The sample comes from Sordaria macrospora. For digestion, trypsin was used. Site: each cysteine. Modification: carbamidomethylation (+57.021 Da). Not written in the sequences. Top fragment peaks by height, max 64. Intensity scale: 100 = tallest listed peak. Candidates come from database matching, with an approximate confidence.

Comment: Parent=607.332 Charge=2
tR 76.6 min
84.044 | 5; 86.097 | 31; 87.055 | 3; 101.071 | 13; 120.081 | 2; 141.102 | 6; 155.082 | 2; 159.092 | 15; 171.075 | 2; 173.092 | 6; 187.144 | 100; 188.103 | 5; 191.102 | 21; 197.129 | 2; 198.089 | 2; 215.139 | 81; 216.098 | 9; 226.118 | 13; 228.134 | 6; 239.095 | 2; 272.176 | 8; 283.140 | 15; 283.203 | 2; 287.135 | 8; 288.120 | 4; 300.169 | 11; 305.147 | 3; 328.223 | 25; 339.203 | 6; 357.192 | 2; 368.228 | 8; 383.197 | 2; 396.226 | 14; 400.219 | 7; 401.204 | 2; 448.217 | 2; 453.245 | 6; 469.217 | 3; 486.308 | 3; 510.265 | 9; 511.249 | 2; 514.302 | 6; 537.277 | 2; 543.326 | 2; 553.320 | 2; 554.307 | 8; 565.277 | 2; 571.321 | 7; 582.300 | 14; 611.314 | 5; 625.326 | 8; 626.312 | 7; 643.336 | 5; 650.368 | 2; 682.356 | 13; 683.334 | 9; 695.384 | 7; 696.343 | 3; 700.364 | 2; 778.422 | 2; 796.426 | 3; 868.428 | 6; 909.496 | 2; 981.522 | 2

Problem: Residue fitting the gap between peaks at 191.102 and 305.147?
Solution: The peaks are 114.045 apart, matching asparagine (N) with residue mass 114.043.

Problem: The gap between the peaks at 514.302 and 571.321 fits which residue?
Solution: Here the gap is 57.019, a match for glycine (G) with its residue mass of 57.021.

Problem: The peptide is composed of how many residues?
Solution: The peptide has 11 residues.

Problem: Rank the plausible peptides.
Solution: TILWGPQLNTA, probability 99%

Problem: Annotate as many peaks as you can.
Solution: 187.144 a2 | 215.139 b2 | 86.097 L/I immonium | 328.223 b3 | 191.102 y2 | 283.140 int(GPQ) | 159.092 W immonium | 396.226 int(GPQL) | 682.356 y7-H2O | 226.118 int(PQ) | 101.071 Q immonium | 300.169 int(LW) | 683.334 y7-NH3 | 216.098 int(NT) | 272.176 int(LW-CO) | 287.135 y3-H2O | 625.326 y6-H2O | 626.312 y6-NH3 | 571.321 b5 | 400.219 y4-H2O | 173.092 y2-H2O | 453.245 int(PQLN) | 868.428 y8-H2O | 514.302 b4 | 339.203 int(PQL) | 228.134 int(LN) | 643.336 y6 | 188.103 int(NT-CO) | 84.044 Q-NH3 immonium | 288.120 y3-NH3 | 87.055 N immonium | 796.426 b7 | 486.308 a4 | 469.217 int(WGPQ) | 305.147 y3 | 981.522 y9-H2O | 778.422 b7-H2O | 543.326 a5 | 357.192 int(LWG) | 197.129 b2-H2O | 155.082 int(GP) | 198.089 int(NT-H2O) | 401.204 y4-NH3 | 700.364 y7 | 553.320 b5-H2O | 650.368 b6-H2O

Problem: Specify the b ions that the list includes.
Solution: b2, b3, b4, b5 and b7.